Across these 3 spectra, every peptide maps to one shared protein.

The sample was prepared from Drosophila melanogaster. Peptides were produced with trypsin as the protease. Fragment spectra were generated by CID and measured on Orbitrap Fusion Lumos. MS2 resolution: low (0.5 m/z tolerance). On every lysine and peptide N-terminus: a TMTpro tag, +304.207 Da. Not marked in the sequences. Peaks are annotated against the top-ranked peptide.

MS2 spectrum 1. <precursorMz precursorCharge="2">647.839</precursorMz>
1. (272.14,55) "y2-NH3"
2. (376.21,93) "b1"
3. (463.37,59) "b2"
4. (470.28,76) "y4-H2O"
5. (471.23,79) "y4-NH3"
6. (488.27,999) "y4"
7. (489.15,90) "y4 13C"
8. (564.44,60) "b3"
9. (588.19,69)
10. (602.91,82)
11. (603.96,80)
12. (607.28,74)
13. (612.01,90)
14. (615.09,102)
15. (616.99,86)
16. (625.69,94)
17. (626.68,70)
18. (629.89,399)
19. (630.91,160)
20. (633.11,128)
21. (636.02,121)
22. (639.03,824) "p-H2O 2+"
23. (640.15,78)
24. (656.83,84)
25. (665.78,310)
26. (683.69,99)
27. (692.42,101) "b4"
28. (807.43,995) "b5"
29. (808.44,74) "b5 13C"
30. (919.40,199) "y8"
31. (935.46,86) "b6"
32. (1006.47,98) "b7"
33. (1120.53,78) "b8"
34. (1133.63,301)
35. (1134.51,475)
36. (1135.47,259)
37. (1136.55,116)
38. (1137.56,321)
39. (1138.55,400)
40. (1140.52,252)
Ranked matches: {"ASTQDQANR": "99%"}

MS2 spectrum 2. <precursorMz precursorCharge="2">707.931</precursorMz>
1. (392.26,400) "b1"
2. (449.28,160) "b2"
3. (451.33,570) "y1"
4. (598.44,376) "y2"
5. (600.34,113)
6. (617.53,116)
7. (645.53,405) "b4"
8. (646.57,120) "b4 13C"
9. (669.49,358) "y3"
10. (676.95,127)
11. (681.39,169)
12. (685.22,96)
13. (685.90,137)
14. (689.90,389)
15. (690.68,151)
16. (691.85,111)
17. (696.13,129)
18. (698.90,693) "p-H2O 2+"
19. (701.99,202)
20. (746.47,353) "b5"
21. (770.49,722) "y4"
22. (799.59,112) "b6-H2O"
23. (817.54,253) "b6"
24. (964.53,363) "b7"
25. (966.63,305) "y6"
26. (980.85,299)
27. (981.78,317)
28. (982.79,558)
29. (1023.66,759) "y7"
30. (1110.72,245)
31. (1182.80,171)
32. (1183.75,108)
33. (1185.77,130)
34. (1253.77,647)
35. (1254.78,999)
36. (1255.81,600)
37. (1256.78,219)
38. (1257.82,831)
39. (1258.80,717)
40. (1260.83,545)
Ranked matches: {"SGPVTAFK": "99%"}

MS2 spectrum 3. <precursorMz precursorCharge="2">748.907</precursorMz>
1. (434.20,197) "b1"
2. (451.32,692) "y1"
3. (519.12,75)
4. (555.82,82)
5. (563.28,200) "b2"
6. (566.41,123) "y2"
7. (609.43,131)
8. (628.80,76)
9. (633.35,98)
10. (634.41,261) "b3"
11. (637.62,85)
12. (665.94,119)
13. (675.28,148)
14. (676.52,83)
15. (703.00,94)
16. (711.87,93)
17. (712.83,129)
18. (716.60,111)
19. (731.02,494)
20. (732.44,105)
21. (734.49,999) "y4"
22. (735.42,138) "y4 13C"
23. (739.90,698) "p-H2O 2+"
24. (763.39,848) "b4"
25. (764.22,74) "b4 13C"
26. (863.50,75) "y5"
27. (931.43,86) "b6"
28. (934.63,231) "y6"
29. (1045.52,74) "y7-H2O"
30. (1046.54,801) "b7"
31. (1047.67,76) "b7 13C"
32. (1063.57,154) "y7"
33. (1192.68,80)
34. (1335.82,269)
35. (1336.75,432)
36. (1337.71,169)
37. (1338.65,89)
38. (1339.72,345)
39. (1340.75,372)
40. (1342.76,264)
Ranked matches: {"EEAEPADK": "99%"}

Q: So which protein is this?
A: Guanine nucleotide-binding protein-like 3 homolog (Ns1, Q8MT06).

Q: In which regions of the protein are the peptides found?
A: SGPVTAFK (209-216), ASTQDQANR (217-225), EEAEPADK (481-488).

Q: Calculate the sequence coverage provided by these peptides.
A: 25 of 581 residues; coverage 4%.